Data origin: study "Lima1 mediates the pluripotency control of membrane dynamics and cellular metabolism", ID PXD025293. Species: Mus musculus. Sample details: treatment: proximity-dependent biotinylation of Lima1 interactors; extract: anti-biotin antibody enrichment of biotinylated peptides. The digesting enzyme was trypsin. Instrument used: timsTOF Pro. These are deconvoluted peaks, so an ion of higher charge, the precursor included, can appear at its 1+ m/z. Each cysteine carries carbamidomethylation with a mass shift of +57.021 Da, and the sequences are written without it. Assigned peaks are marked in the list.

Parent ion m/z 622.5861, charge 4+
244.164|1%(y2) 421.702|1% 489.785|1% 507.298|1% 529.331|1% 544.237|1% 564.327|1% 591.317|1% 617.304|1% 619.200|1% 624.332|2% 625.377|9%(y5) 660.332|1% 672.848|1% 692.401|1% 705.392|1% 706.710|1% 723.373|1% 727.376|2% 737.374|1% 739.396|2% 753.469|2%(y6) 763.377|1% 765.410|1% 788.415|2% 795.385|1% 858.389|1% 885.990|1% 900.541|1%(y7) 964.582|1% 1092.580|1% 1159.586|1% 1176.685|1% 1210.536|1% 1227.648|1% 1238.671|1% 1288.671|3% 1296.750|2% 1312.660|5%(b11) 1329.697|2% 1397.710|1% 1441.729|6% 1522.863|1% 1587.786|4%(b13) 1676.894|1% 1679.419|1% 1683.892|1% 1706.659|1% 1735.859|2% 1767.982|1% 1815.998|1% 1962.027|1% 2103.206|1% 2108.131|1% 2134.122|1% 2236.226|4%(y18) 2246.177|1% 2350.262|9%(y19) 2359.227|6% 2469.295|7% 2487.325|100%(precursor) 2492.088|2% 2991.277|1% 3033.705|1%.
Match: HNYEGTLRDLLQFFKPRQPK, 90%
PTMs: none; Elemental formula: C114H175N33O30; Precursor error: -1.2 ppm; Share of listed intensity explained: 61%; Backbone bonds with an ion: 7 of 19; Organism: Mus musculus